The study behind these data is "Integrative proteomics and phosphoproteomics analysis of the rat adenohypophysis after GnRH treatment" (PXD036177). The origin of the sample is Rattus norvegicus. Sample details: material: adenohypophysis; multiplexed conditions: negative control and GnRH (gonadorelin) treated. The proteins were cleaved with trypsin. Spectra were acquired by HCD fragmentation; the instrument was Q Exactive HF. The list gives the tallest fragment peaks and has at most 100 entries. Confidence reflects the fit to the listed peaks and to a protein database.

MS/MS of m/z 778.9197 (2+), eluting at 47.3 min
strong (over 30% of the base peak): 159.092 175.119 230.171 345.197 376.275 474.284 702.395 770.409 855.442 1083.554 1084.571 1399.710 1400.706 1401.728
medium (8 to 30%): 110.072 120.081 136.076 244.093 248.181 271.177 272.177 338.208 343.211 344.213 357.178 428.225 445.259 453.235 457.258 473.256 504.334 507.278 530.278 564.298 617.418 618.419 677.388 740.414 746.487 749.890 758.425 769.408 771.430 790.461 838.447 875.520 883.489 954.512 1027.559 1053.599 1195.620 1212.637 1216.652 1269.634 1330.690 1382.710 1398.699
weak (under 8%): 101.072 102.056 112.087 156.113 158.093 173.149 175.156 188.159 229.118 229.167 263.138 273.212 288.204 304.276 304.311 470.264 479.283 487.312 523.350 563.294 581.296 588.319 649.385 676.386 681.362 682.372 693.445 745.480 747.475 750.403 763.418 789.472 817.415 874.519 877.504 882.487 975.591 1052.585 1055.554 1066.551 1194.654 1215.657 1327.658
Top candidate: (tmt)-DQGPLDVEWLR
Est. probability: 99%
Other contenders: none
Modifications: a TMT 6/10/11-plex tag on the N-terminus
Formula: C67[13C]4H110N17[15N]O21
Precursor error: +3.3 ppm
Intensity explained: 53%
Cleavages seen: 9 of 10
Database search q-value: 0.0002
Protein: Coxsackie virus and adenovirus receptor-like 1 (Cxadrl1, G3V9H2)
Position in protein: 174-184
Taxon: Rattus norvegicus
Neutral mass: 1555.825 Da
Residues the ladder does not order: P4-L5
Identified fragments: 101.07 = Imm-Q, 102.06 = Imm-E, 112.09 = Imm-R-NH3, 158.09 = y_1-NH3, 159.09 = Imm-W, 175.12 = y_1, 229.12 = LD internal, 230.17 = whole tag, 271.18 = y_2-NH3, 288.20 = y_2, 345.20 = b_1, 445.26 = a_2, 457.26 = y_3-NH3, 473.26 = b_2, 474.28 = y_3, 530.28 = b_3, 702.40 = y_5, 740.41 = b_5, 770.41 = p-NH3++, 817.42 = y_6, 855.44 = b_6, 954.51 = b_7, 1027.56 = y_8, 1055.55 = a_8, 1083.55 = b_8, 1084.57 = y_9, 1195.62 = y_10-NH3, 1212.64 = y_10, 1269.63 = b_9, 1382.71 = b_10